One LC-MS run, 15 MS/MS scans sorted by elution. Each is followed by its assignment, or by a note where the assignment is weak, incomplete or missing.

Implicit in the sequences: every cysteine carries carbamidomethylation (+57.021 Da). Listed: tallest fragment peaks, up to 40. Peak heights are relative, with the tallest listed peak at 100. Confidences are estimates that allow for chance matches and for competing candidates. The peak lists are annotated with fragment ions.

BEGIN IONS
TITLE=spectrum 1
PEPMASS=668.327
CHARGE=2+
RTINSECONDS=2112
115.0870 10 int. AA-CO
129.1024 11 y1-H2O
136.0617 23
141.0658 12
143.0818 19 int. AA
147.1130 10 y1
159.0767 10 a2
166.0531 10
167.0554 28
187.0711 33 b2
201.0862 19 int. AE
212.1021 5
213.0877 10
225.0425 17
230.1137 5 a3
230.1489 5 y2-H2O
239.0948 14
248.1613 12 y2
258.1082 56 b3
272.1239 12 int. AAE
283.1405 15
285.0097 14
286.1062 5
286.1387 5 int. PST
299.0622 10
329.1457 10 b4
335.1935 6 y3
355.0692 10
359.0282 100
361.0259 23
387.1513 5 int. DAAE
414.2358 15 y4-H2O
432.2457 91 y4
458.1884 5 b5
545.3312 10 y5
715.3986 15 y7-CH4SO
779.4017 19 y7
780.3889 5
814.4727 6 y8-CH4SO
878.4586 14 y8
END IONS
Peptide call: ADAAEVSM(ox)IPSTK
Estimated probability: 99%
Formula: C55H94N14O22S
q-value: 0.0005
Source protein: Probable transcriptional regulatory protein KPN78578_23430 (KPN78578_23430, A6TB33)
Protein's organism: Klebsiella pneumoniae

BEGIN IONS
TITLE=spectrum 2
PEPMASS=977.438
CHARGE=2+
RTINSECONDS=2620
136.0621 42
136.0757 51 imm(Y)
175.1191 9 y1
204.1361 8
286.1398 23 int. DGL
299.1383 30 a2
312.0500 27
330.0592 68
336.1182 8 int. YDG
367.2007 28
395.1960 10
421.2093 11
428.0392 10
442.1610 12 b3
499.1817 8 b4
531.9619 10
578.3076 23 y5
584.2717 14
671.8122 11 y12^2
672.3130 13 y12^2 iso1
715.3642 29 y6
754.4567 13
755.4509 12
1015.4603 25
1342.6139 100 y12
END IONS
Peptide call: YYDGLPTEGNEHGQAFR
Estimated probability: 90%
Formula: C86H120N24O29
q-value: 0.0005

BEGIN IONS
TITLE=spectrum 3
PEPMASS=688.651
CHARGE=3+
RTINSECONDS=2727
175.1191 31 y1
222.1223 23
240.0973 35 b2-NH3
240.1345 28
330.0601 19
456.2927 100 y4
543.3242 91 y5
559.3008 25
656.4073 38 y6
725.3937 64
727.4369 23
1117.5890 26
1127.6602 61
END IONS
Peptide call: QQAS(ph)LEEQNNDALSPAIR
Estimated probability: 90%
Formula: C81H135N26O35P
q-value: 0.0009

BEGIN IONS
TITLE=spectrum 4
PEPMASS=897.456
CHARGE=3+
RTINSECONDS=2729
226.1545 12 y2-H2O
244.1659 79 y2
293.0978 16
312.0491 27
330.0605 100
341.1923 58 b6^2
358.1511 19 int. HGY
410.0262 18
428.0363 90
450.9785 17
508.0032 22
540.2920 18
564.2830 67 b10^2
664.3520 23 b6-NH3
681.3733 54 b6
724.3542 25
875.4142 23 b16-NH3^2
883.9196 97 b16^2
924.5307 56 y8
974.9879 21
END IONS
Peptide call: RGVRPDMVTDQTSAHDPLHGYLPK
Estimated probability: 60%

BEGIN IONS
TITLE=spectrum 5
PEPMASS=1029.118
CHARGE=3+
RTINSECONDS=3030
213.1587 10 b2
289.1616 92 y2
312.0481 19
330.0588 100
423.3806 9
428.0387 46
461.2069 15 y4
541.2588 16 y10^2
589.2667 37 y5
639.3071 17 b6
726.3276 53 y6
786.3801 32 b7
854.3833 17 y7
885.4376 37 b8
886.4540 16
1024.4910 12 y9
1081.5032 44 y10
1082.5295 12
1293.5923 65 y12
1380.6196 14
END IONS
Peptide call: VLSDSHFVFYNNTTS(ph)PDGAVQHQGDNR
Estimated probability: 30%
Not ruled out: VLSDSHFVFYNNTT(ph)SPDGAVQHQGDNR - 20%; VLSDSHFVFYNNT(ph)TSPDGAVQHQGDNR - 20%; VLSDSHFVFY(ph)NNTTSPDGAVQHQGDNR - 15%
Source protein: Chemical-damaging agent resistance protein C (terE, A0A2U8T1Z9)
Protein's organism: Klebsiella pneumoniae

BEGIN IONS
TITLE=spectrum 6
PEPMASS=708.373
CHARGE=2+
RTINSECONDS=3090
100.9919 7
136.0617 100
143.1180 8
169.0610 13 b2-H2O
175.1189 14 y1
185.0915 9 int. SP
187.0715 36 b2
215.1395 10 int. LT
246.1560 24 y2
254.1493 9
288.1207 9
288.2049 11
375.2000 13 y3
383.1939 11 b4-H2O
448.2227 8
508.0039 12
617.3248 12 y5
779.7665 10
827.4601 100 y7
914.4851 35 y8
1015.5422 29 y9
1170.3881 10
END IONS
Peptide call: EGLTTSPLLEEAR
Estimated probability: 99%
Formula: C60H102N16O23
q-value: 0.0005
Source protein: Histidine ammonia-lyase (hutH, A6T6L1)
Protein's organism: Klebsiella pneumoniae

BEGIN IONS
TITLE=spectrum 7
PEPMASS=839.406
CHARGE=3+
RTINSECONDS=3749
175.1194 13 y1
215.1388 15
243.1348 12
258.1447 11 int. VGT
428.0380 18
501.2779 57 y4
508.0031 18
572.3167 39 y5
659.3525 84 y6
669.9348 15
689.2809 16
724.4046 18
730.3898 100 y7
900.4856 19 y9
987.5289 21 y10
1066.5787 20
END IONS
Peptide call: GLFDEQQSGFVGTYSGIASAPQTR
Estimated probability: 90%
Formula: C110H166N30O38
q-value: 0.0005

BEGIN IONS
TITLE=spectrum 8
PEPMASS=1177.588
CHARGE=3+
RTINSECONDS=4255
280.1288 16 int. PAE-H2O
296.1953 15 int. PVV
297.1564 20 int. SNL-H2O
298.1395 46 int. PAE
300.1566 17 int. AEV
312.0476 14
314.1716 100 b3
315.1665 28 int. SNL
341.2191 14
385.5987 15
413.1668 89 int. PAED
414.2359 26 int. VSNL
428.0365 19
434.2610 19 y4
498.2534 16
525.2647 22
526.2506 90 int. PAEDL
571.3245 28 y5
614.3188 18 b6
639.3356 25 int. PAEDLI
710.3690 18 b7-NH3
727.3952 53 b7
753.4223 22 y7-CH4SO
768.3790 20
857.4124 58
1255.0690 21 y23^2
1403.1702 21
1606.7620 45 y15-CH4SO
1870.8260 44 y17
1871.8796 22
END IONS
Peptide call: LAEVSNLPVVPAEDLIEATSDCGAYVM(ox)VHSSLK
Estimated probability: 60%

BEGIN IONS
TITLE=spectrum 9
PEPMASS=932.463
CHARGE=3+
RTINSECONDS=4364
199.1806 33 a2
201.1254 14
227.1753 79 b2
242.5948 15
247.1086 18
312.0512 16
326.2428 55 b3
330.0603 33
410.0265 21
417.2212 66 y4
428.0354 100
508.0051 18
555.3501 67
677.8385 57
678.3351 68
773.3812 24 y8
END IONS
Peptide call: ILVLYYSMYGHIETMAHAVADGANR
Estimated probability: 60%

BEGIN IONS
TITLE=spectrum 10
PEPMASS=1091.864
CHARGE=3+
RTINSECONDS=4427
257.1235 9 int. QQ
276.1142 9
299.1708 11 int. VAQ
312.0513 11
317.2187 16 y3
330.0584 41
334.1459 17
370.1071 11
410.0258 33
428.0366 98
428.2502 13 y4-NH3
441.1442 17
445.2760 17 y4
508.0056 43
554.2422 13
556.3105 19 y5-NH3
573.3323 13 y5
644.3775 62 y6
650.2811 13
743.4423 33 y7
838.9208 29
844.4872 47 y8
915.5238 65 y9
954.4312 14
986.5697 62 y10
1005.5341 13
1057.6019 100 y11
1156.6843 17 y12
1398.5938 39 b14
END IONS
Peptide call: DSSQPAGTVHDM(ox)GVFASLDDAVAAATVAQQGLK
Estimated probability: 90%
Formula: C138H221N39O51S
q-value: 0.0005

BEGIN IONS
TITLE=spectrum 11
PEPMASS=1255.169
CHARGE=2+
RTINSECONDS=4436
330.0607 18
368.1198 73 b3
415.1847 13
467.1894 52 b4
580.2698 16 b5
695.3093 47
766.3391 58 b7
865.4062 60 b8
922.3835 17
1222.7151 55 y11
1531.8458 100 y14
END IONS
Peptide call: DDHVLDAVLPPDIPIPSIAEVQR
Estimated probability: 90%
Formula: C112H181N29O36
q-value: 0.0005

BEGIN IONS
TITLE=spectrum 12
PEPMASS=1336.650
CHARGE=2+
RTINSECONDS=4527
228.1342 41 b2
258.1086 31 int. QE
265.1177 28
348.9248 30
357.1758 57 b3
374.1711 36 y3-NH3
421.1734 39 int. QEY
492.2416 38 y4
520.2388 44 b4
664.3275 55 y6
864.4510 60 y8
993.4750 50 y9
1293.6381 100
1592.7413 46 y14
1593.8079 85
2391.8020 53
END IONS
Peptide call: VQEYVANYINADWIESLTATSER
Estimated probability: 90%
Formula: C118H178N30O41
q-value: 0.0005

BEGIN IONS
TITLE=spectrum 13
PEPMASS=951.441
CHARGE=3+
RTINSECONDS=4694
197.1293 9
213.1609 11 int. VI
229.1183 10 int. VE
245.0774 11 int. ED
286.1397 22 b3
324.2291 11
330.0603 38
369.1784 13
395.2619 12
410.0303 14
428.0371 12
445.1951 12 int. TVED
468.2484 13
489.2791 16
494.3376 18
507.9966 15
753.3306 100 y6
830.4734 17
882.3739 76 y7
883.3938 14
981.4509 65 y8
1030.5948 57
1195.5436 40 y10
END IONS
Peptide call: EGVITVEDGTGLEDELDVVEGMQFDR
Estimated probability: 60%
Another precursor seems to contribute: LPLIAVPTTAGTGSETTNVTVIIDAVSGR/3 at m/z 951.85, with b3 324.2291, y5 489.2791, y8 830.4734, y10 1030.5948

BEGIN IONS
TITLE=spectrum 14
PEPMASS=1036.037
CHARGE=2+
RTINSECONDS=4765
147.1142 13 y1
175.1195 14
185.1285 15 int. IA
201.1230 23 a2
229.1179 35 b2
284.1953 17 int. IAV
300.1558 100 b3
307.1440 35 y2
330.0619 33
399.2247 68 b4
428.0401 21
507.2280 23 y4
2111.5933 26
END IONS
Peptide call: DIAVLVAENVAAADVLAECK
Estimated probability: 90%
Formula: C89H151N23O31S
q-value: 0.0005

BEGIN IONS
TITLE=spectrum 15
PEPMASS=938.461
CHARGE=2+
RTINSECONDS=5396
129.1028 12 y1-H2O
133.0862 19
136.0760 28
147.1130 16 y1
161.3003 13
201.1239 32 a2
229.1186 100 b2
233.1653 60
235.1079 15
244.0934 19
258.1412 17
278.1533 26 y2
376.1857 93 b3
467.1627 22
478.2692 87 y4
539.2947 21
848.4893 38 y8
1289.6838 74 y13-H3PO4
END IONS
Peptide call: IDFIDS(ph)SGLGTLVSLMK
Estimated probability: 50%
Not ruled out: IDFIDSS(ph)GLGTLVSLMK - 35%

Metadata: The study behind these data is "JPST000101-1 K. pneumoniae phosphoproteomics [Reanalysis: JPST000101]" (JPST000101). Derived from Klebsiella pneumoniae. Recorded for this sample: extract: phosphopeptide enrichment. The enzyme used for digestion was trypsin. Spectrometer: TripleTOF 5600.